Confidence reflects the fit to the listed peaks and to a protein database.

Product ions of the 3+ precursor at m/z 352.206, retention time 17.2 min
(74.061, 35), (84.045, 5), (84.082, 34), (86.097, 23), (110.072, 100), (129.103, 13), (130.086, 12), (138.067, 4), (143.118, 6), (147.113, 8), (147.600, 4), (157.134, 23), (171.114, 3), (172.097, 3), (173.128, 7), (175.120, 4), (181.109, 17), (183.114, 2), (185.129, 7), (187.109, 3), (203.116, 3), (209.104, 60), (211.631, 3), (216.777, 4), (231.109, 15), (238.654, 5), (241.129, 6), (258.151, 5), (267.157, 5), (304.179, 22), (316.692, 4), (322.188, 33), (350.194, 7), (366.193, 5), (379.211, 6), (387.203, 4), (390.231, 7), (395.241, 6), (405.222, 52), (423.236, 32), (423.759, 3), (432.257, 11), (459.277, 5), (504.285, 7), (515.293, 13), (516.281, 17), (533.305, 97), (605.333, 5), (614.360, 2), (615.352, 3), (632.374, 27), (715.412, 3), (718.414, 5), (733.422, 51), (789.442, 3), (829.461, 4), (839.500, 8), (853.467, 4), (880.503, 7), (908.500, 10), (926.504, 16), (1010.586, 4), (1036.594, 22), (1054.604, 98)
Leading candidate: HAITVTREK (99%)
PTMs: none | Chemical formula: C45H79N15O14 | Matched intensity: 84% | Bond coverage: 8 of 8 | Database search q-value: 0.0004 | Protein's organism: Homo sapiens | Precursor neutral mass: 1053.596 Da
Marked peaks:
y1++ 74.061
imm(E-H2O) 84.045
imm(K-NH3) 84.082
imm(L/I) 86.097
imm(H) 110.072
y1-H2O 129.103
y1-NH3 130.086
y1 147.113
internal AI-CO 157.134
a2 181.109
internal AI 185.129
b4-H2O++ 203.116
b2 209.104
y4-H2O++ 258.151
y4++ 267.157
b3-H2O 304.179
y5++ 316.692
b3 322.188
b7++ 390.231
a4 395.241
b4-H2O 405.222
b4 423.236
y7++ 423.759
y3 432.257
y8++ 459.277
y4-H2O 515.293
y4-NH3 516.281
y4 533.305
y5-H2O 614.360
y5-NH3 615.352
y5 632.374
y6-H2O 715.412
y6 733.422
a8 880.503
b8 908.500
p 1054.604

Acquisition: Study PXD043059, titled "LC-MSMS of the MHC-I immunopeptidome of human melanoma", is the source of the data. Taxon: Homo sapiens. Conditions of this sample: extract: MHC class I immunoprecipitated peptides. No digest: the peptides were measured without adding a protease. Tandem mass spectra were obtained on orbitrap.